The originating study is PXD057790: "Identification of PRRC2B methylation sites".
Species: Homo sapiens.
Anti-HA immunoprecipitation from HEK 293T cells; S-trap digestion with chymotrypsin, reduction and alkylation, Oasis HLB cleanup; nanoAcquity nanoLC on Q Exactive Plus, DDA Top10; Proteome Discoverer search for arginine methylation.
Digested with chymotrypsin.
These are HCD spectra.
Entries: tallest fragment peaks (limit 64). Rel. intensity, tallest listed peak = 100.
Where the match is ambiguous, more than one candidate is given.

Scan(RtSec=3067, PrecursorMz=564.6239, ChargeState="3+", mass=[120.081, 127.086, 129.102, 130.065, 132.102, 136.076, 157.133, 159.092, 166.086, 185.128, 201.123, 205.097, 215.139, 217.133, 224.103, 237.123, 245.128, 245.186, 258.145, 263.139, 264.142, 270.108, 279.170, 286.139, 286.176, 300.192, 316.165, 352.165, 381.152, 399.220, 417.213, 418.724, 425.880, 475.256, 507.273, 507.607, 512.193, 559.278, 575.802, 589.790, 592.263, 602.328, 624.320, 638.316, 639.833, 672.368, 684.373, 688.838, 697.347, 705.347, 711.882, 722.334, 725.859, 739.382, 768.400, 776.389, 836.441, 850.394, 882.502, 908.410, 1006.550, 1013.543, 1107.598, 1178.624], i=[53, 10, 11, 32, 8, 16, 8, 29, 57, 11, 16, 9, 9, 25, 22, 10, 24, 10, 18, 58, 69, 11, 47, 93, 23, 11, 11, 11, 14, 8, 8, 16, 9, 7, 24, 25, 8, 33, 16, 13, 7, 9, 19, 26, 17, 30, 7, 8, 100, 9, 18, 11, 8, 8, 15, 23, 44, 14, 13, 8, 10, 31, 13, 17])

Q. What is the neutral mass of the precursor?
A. 1690.850 Da, from (m/z − 1.00728) × 3.

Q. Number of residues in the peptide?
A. 16 residues.

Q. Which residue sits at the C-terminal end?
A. Leucine or isoleucine, symbol L/I.

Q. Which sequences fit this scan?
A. DGPPFATGLPHYGHIL (confidence 0.99)

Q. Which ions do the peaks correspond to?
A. 120.081: immonium F; 836.441: y7; 507.607: y14^3+ iso1; 507.273: y14^3+; 711.882: y13^2+; 1178.624: y11; 418.724: y7^2+; 136.076: immonium Y; 1107.598: y10; 270.108: b3; 245.186: y2; 1006.550: y9; 602.328: y5; 132.102: y1; 739.382: y6